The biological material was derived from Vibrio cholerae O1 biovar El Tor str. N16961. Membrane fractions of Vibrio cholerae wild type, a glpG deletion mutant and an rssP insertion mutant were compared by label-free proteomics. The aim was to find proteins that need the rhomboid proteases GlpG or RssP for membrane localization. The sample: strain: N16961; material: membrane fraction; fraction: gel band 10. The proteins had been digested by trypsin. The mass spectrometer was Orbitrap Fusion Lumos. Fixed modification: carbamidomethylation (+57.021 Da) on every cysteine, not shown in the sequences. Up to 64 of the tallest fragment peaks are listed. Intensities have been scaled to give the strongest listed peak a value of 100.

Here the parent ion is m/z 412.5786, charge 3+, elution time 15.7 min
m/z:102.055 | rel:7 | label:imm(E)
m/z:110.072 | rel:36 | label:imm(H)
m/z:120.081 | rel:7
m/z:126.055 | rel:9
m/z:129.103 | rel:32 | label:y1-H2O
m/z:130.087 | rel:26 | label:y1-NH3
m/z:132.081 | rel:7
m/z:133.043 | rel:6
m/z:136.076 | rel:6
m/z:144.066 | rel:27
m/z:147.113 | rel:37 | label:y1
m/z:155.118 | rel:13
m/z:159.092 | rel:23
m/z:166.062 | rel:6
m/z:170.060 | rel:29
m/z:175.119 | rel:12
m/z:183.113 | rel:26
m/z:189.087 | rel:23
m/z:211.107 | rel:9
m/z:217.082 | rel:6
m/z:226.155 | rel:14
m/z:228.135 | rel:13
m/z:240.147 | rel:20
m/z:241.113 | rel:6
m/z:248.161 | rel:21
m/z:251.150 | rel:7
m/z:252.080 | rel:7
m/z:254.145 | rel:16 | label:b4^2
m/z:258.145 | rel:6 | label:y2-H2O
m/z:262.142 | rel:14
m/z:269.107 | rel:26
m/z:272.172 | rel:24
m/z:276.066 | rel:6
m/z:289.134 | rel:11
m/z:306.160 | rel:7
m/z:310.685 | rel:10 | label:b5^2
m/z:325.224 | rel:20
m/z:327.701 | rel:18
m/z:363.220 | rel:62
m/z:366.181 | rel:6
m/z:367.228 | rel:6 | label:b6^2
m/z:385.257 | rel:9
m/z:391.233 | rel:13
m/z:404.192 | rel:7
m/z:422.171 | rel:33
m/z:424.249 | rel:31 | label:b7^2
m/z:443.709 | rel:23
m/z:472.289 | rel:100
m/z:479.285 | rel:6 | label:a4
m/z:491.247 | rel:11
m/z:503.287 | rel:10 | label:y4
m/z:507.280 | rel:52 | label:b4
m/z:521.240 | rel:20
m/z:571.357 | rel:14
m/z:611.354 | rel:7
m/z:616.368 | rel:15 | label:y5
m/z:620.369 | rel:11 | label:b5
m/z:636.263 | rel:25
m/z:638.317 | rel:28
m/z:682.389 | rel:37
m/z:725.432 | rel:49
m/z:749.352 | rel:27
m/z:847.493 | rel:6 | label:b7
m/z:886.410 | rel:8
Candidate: NRVHIINLEK [firm]
Molecular formula: C54H94N18O15 | Theoretical neutral mass: 1234.7146 Da | Cleavages seen: 5 of 9 | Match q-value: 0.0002 | From protein: Small ribosomal subunit protein uS2 (rpsB, Q9KPV2) | Position in protein: 36-45 | Observed mass: 1234.714 Da
Likely co-fragmented peptide: DTMHLDVCDK, charge 3, m/z 411.85; its peaks: 217.082 b2, 262.142 y2, 422.171 y3, 521.240 y4, 636.263 y5, 749.352 y6, 886.410 y7